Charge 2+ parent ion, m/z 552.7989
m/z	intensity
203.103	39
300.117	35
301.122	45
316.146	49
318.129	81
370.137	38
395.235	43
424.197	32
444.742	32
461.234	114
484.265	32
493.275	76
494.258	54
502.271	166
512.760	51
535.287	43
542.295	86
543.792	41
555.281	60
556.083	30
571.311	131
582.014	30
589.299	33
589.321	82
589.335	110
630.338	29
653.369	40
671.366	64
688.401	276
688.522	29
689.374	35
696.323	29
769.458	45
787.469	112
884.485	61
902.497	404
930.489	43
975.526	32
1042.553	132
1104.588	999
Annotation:
  203.103 b2
  300.117 b3-H2O
  318.129 b3
  461.234 y4
  493.275 y9-H2O 2+
  502.271 y9 2+
  543.792 p-H2O 2+
  589.335 y5
  671.366 y6-NH3
  688.401 y6
  769.458 y7-H2O
  787.469 y7
  884.485 y8-H2O
  902.497 y8
  1104.588 p
Candidate sequences: {"TTDVVKEGQK": "high, 99%"}
Modifications: none; Formula: C46H81N13O18; Theoretical neutral mass: 1103.5823 Da; Precursor mass error: +0.9 ppm; Cleavages seen: 6 of 9; Protein match: Polyribonucleotide nucleotidyltransferase (pnp, Q57A96); Residues: 664-673; Taxon: Brucella abortus; Neutral mass: 1103.583 Da

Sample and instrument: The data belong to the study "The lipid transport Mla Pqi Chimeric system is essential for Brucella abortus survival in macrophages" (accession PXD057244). The sample was taken from Brucella abortus. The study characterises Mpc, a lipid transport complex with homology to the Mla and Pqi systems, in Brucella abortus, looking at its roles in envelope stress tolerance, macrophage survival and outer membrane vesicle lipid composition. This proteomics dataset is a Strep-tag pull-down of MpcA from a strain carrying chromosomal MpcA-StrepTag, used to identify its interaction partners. Recorded for this sample: material: cell lysate; extract: Strep-tag affinity pull-down of MpcA (MagStrep XT beads). Enzyme used for proteolysis: trypsin. Mass spectrometer: timsTOF Pro.